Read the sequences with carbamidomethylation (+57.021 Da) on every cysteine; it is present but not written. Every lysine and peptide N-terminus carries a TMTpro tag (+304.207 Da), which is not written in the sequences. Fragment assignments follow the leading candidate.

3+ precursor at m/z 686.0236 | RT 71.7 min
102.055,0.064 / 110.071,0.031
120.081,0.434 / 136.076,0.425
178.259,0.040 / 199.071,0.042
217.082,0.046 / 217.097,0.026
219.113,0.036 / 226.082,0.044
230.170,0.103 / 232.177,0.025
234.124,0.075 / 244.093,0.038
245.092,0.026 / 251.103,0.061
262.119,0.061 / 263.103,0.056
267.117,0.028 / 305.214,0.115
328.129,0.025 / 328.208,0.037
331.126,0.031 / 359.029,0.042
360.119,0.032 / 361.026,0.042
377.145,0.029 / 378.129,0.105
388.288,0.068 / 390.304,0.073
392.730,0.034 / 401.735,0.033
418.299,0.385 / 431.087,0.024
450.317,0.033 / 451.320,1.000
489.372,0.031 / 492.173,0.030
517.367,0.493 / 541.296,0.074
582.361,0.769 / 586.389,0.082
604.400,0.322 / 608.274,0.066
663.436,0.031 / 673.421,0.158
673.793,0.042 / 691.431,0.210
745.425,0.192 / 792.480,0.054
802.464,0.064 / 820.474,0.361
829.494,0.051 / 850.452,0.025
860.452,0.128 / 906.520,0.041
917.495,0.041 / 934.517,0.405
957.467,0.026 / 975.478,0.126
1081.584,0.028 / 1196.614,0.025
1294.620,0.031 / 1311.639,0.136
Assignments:
y1: 451.320
y2: 582.361
y3: 745.425
y4: 860.452
y5: 975.478
b1: 418.299
b2: 517.367
b3: 604.400
b4: 691.431
b5: 820.474
b6: 934.517
b7: 1081.584
b8: 1196.614
b9: 1311.639
y5-H2O: 957.467
b3-H2O: 586.389
b4-H2O: 673.421
b5-H2O: 802.464
b6-NH3: 917.495
b9-NH3: 1294.620
a1: 390.304
a2: 489.372
a4: 663.436
a5: 792.480
a6: 906.520
int. SE-H2O: 199.071
int. SE: 217.082
int. EN-H2O: 226.082
int. NF-CO: 234.124
int. EN: 244.093
int. NF: 262.119
int. FD: 263.103
int. SEN: 331.126
int. NFD: 377.145
int. FDD: 378.129
int. NFDD: 492.173
imm E: 102.055
imm F: 120.081
imm Y: 136.076
intact tag: 305.214
Interpretation: LVSSENFDDYMK
Reliability: 99%
Modified residues: only the fixed ones; Formula: C79[13C]14H144N16[15N]4O29S; Calculated mass: 2055.0480 Da; Precursor error: +0.5 ppm; Cleavages seen: 11 of 11; Precursor neutral mass: 2055.049 Da

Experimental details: The origin of the sample is Mus musculus. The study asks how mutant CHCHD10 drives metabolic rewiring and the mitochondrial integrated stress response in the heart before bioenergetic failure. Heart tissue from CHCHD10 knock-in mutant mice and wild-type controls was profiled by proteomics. Experimental condition: material: heart. The protease here was trypsin. Data were collected with HCD fragmentation on Orbitrap Fusion Lumos.